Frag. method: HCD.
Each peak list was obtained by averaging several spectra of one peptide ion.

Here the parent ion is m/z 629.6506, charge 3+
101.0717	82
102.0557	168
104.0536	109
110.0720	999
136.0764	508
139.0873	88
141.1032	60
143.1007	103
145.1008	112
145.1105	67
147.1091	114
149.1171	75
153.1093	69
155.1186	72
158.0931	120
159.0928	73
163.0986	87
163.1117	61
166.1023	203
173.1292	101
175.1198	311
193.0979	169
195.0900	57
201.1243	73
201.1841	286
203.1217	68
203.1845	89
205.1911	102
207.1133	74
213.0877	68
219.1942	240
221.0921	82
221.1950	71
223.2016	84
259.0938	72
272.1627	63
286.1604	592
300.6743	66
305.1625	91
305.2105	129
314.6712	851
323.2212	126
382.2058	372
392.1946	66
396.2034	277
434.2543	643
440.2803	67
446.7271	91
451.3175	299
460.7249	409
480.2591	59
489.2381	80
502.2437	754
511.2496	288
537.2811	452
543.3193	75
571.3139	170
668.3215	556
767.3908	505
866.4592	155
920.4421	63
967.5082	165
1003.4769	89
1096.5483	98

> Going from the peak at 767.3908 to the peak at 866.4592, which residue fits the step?
The difference is 99.0684, which corresponds to valine (V), residue mass 99.0684.

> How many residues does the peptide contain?
Length: 14 residues.

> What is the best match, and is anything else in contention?
[iTRAQ8plex]-EHGYETVVMGASFR, very strong, 99%

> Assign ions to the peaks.
  110.0720 imm(H)
  314.6712 b3(2+)
  502.2437 b6-H2O(2+)
  434.2543 b1
  286.1604 b2(2+)
  668.3215 y6
  136.0764 imm(Y)
  767.3908 y7
  537.2811 y5
  460.7249 b5(2+)
  175.1198 y1
  511.2496 b6(2+)
  396.2034 b4(2+)
  571.3139 b2
  193.0979 int. GY-CO
  102.0557 imm(E)
  967.5082 y9
  866.4592 y8
  305.2105 intact tag
  158.0931 y1-NH3
  104.0536 imm(M)
  173.1292 int. TV-CO
  1096.5483 y10
  305.1625 y2-NH3
  1003.4769 b6-H2O
  221.0921 int. GY
  543.3193 a2
  201.1243 int. TV
  392.1946 y3-NH3
  920.4421 b5
  480.2591 y4
  195.0900 int. HG